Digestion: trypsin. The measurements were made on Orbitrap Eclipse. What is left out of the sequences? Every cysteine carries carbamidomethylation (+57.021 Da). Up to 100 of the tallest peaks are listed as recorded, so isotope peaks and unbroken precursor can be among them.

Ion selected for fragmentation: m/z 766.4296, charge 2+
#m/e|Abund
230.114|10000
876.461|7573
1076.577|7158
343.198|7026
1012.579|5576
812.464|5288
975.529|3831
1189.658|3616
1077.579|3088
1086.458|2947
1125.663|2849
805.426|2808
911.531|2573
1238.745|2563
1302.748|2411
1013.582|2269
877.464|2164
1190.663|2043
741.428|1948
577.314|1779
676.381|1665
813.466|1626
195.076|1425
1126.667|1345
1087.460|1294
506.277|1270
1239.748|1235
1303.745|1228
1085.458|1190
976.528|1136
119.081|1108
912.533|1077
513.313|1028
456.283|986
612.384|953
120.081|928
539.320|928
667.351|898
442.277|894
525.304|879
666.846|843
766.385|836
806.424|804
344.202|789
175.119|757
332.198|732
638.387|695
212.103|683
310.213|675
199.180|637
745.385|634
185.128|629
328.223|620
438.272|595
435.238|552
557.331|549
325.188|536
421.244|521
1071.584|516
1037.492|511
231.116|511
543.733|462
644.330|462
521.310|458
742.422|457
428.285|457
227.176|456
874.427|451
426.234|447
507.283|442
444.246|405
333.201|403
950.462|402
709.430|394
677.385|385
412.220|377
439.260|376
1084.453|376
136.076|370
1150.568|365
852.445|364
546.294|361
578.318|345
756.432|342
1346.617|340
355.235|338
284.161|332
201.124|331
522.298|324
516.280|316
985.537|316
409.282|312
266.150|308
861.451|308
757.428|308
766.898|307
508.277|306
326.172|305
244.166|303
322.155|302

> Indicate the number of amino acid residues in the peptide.
The peptide has 14 residues.

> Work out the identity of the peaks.
175.119 y1 | 322.155 y2 | 435.238 y3 | 506.277 y4 | 577.314 y5 | 676.381 y6 | 805.426 y7 | 876.461 y8 | 975.529 y9 | 1076.577 y10 | 1189.658 y11 | 1302.748 y12 | 230.114 b2 | 343.198 b3 | 456.283 b4 | 557.331 b5 | 442.277 y4-CH4SO | 513.313 y5-CH4SO | 612.384 y6-CH4SO | 741.428 y7-CH4SO | 812.464 y8-CH4SO | 911.531 y9-CH4SO | 1012.579 y10-CH4SO | 1125.663 y11-CH4SO | 1238.745 y12-CH4SO | 212.103 b2-H2O | 325.188 b3-H2O | 326.172 b3-NH3 | 438.272 b4-H2O | 439.260 b4-NH3 | 539.320 b5-H2O | 638.387 b6-H2O | 709.430 b7-H2O | 428.285 a4 | 185.128 AL internal | 199.180 LL-CO internal | 201.124 TV internal | 227.176 LL internal | 310.213 LLT-H2O internal | 328.223 LLT internal | 355.235 QLL internal | 231.116 b2 M+1 | 344.202 b3 M+1 | 507.283 y4 M+1 | 578.318 y5 M+1 | 677.385 y6 M+1 | 806.424 y7 M+1 | 813.466 y8-CH4SO M+1 | 877.464 y8 M+1 | 912.533 y9-CH4SO M+1 | 976.528 y9 M+1 | 1013.582 y10-CH4SO M+1 | 1077.579 y10 M+1 | 1126.667 y11-CH4SO M+1 | 1190.663 y11 M+1 | 1239.748 y12-CH4SO M+1 | 1303.745 y12 M+1

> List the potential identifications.
TQLLTVAEVAALM[Oxidation]R
Posterior probability: 99%
Runners-up: none found

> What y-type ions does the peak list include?
y1, y2, y3, y4, y5, y6, y7, y8, y9, y10, y11 and y12.

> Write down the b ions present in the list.
b2, b3, b4 and b5.

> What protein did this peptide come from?
Putative DNA-binding protein Rv0500A (Rv0500A, P9WKT7), residues 22 to 35.